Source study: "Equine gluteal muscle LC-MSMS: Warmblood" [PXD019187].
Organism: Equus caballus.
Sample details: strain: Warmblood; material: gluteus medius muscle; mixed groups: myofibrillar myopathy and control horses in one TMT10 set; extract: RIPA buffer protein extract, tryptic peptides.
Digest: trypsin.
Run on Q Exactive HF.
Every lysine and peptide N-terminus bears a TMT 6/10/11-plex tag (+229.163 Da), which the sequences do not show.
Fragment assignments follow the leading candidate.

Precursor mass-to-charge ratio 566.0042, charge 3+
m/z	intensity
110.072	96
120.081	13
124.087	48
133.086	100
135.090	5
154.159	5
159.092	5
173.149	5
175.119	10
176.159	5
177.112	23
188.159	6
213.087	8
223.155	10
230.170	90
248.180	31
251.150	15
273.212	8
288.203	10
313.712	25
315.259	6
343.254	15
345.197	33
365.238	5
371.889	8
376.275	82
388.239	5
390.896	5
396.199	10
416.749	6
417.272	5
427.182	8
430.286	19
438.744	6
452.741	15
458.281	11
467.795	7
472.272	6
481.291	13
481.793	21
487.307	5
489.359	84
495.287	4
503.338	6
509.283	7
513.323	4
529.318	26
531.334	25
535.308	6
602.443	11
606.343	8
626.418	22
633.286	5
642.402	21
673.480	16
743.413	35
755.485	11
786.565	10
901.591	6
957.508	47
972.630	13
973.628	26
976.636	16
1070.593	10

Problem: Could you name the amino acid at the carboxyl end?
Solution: K, that is, lysine.

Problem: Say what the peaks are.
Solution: {"376.275": "y1 +K", "489.359": "y2 +L", "626.418": "y3 +H", "313.712": "y3 2+", "343.254": "b1 +I", "430.286": "b2 +S", "531.334": "b3 +T", "743.413": "b5 +PD", "957.508": "b7 +VD", "1070.593": "b8 +L", "513.323": "b3-H2O", "315.259": "a1", "503.338": "a3", "427.182": "int(PDVD)", "110.072": "immonium H", "230.170": "intact tag"}

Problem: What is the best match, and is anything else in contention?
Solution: ISTPDVDLHLK, 99%

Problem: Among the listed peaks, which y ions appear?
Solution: y1, y2 and y3.

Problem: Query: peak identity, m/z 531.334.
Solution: You are looking at b3 at m/z 531.334, which corresponds to the first 3 residues (IST), charge 1+.

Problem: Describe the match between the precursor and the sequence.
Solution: Computed m/z 566.0064, giving -3.8 ppm error.

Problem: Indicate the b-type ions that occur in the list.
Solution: b1, b2, b3, b5, b7 and b8.